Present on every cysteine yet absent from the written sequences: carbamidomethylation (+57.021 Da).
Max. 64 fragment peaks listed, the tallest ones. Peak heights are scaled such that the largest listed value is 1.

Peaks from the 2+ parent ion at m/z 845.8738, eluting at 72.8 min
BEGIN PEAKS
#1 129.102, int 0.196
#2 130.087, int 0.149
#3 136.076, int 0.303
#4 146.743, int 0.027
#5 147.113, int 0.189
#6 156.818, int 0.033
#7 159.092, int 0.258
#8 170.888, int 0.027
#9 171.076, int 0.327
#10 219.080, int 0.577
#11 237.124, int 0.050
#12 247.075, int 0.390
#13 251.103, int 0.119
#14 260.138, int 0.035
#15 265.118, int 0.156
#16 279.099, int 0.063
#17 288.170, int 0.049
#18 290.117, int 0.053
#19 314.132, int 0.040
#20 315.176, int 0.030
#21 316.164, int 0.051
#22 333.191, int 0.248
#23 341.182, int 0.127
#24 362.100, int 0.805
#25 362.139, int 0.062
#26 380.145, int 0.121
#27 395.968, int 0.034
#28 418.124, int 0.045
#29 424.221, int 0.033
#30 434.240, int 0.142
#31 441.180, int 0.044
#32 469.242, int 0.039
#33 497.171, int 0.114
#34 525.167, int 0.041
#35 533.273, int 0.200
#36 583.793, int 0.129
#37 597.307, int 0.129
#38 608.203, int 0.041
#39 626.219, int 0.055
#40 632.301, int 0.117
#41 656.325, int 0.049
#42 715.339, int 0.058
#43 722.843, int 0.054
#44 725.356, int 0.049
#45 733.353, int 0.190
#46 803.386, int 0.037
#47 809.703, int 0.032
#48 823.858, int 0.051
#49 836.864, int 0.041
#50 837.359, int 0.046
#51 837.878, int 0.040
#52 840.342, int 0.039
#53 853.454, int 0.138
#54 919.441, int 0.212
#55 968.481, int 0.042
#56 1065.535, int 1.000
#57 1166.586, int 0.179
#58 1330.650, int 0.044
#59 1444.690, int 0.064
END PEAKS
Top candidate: DMDYTPDKQYTWK (confidence 99%)
PTMs: none
Molecular formula: C76H107N17O25S
Calculated monoisotopic mass: 1689.7345 Da
Error: -0.8 ppm
Bond coverage: 11 of 12
Neutral mass: 1689.733 Da
Order not shown by the fragments: D1-M2
Annotated peaks: 129.102 is y1-H2O, 130.087 is y1-NH3, 136.076 is imm Y, 147.113 is y1, 159.092 is imm W, 219.080 is a2, 237.124 is int YT-CO, 247.075 is b2, 251.103 is int DY-CO, 265.118 is int YT, 279.099 is int DY, 316.164 is y2-NH3, 333.191 is y2, 341.182 is int PDK, 362.100 is b3, 380.145 is int DYT, 434.240 is y3, 469.242 is int PDKQ, 497.171 is a4, 525.167 is b4, 533.273 is y8(2+), 583.793 is y9(2+), 597.307 is y4, 608.203 is b5-H2O, 626.219 is b5, 632.301 is int PDKQY, 656.325 is y10-H2O(2+), 722.843 is y11(2+), 725.356 is y5, 733.353 is int PDKQYT, 836.864 is p-H2O(2+), 837.359 is p-NH3(2+), 853.454 is y6, 968.481 is y7, 1065.535 is y8, 1166.586 is y9, 1444.690 is y11

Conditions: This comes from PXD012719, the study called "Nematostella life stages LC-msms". Sample species: Nematostella vectensis. Enzyme used for proteolysis: trypsin. Spectra were acquired by HCD fragmentation; the instrument was Q Exactive.